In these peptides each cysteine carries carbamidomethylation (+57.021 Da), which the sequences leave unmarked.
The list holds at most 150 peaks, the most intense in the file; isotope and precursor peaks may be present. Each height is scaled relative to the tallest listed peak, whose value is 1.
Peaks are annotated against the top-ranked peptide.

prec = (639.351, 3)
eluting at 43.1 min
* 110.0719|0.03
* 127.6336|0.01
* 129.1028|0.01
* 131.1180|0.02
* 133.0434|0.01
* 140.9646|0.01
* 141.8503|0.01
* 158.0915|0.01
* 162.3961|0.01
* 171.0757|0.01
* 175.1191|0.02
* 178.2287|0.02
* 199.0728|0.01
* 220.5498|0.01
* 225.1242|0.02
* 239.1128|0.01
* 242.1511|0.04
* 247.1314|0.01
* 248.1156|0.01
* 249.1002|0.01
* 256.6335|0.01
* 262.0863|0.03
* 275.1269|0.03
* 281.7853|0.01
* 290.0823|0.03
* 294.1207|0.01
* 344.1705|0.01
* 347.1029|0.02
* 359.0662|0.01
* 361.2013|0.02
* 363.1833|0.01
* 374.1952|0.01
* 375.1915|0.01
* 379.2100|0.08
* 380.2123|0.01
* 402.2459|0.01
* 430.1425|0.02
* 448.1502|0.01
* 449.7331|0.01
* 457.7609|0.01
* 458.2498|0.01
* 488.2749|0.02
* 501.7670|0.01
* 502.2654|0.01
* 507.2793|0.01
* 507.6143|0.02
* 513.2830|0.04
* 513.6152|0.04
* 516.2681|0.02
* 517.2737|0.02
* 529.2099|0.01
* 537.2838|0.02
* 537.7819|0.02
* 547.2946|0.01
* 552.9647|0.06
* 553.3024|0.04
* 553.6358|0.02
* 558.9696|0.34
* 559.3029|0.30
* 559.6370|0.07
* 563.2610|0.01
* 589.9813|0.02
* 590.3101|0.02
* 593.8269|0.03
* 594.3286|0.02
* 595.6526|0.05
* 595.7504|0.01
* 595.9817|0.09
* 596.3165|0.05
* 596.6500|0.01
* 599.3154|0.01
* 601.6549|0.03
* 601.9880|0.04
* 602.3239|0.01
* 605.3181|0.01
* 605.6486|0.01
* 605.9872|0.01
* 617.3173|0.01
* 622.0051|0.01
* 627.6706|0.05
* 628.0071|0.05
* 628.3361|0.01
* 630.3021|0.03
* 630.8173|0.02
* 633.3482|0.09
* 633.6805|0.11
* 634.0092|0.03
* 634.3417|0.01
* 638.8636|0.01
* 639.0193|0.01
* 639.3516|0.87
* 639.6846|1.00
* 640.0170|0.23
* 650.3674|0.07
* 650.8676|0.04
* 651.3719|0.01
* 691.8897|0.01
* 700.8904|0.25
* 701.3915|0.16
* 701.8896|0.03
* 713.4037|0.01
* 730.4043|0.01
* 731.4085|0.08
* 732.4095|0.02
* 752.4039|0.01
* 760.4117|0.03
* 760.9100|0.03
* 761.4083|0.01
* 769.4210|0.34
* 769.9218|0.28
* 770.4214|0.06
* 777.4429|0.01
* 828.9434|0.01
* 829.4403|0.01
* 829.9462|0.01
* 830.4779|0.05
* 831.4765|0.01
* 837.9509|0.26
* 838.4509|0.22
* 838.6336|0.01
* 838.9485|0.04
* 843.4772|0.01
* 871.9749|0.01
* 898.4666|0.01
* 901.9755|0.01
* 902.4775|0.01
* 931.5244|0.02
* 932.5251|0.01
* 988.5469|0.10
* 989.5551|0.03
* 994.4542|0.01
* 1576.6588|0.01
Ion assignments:
| m/z | ion |
|---|---|
| 639.6846 | parent 3+ isotope |
| 639.3516 | parent 3+ |
| 769.4210 | y14 2+ |
| 558.9696 | y15 3+ |
| 559.3029 | y15 3+ isotope |
| 769.9218 | y14 2+ isotope |
| 837.9509 | y15 2+ |
| 700.8904 | y13 2+ |
| 640.0170 | parent 3+ 2nd isotope |
| 838.4509 | y15 2+ isotope |
| 701.3915 | y13 2+ isotope |
| 633.6805 | parent-H2O 3+ isotope |
| 633.3482 | parent-H2O 3+ |
| 379.2100 | b3 |
| 559.6370 | y15 3+ 2nd isotope |
| 650.3674 | y12 2+ |
| 770.4214 | y14 2+ 2nd isotope |
| 513.2830 | y14 3+ |
| 838.9485 | y15 2+ 2nd isotope |
| 650.8676 | y12 2+ isotope |
| 513.6152 | y14 3+ isotope |
| 601.9880 | y16 3+ isotope |
| 242.1511 | b2 |
| 110.0719 | imm H |
| 593.8269 | y11 2+ |
| 760.4117 | y14-H2O 2+ |
| 634.0092 | parent-H2O 3+ 2nd isotope |
| 601.6549 | y16 3+ |
| 701.8896 | y13 2+ 2nd isotope |
| 760.9100 | y14-H2O 2+ isotope |
| 275.1269 | internal-HH |
| 594.3286 | y11 2+ isotope |
| 516.2681 | b4 |
| 537.2838 | y10 2+ |
| 488.2749 | a4 |
| 225.1242 | b2-NH3 |
| 175.1191 | y1 |
| 361.2013 | b3-H2O |
| 537.7819 | y10 2+ isotope |
| 829.4403 | y15-NH3 2+ |
| 898.4666 | y8-NH3 |
| 363.1833 | y3 |
| 380.2123 | b3 isotope |
| 501.7670 | y9 2+ |
| 828.9434 | y15-H2O 2+ |
| 617.3173 | b5 |
| 691.8897 | y13-H2O 2+ |
| 829.9462 | y15-NH3 2+ isotope |
| 777.4429 | b14 2+ |
| 458.2498 | y8 2+ |
| 901.9755 | y16 2+ |
| 602.3239 | y16 3+ 2nd isotope |
| 651.3719 | y12 2+ 2nd isotope |
| 902.4775 | y16 2+ isotope |
| 634.3417 | parent-H2O 3+ 3rd isotope |
| 449.7331 | y8-NH3 2+ |
| 599.3154 | b5-H2O |
| 761.4083 | y14-H2O 2+ 2nd isotope |
| 730.4043 | b6 |
| 247.1314 | internal-HH-CO |
| 843.4772 | b7 |
| 563.2610 | y5 |
| 457.7609 | b8 2+ |
| 502.2654 | y9 2+ isotope |
| 239.1128 | internal-HT |
| 158.0915 | y1-NH3 |
Putative peptide: IQHHTLLASPVRAEMGR
Est. probability: 0.99
Molecular formula: C82H138N28O23S | Explained intensity: 82% | Cleavages seen: 12 of 16 | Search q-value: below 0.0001 | Taxon: Bos taurus
Further peaks fit a co-eluting peptide: CEGTVTLDQVR, charge 2, m/z 639.32; its peaks: b2 290.0823, b3 347.1029, y3 402.2459, b4 448.1502, y4 517.2737, y6 731.4085, y7 830.4779, y8 931.5244, y9 988.5469

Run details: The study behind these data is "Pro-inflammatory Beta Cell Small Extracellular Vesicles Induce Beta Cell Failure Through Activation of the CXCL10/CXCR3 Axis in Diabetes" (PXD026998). The origin of the sample is Mus musculus. Experimental condition: strain: MIN6; material: small extracellular vesicles from beta cells; treatment: pro-inflammatory cytokines. Digestion: trypsin. The instrument was Orbitrap Fusion Lumos, and the fragmentation method was HCD.